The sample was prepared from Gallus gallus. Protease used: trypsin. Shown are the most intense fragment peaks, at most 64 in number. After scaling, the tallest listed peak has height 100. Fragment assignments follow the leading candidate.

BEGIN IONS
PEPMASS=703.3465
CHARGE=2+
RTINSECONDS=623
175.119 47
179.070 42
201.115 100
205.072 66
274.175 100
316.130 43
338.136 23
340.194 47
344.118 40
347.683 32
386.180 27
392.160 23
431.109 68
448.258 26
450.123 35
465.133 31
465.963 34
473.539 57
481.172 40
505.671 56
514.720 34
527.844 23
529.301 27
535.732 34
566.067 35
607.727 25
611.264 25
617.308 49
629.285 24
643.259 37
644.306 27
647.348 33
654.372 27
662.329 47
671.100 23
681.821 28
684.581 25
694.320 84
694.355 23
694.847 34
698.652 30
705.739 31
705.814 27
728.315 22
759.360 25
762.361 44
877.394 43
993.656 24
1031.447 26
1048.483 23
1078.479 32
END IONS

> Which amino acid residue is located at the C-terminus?
Arginine, written R.

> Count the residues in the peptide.
It contains 13 residues.

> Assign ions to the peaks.
y1 +R (175.12) | y2 +V (274.18) | y6 (647.35) | y7 +D (762.36) | y8 +D (877.39) | y11++ +ISR (617.31) | b5 (529.30) | b6 +D (644.31) | b7 +D (759.36) | b10 +GQS (1031.45) | p-H2O++ (694.36) | p-NH3++ (694.85)

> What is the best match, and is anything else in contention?
1) ATISRDDGQSTVR	99%

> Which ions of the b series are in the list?
b5, b6, b7 and b10.

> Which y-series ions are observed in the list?
y1, y2, y6, y7, y8 and y11.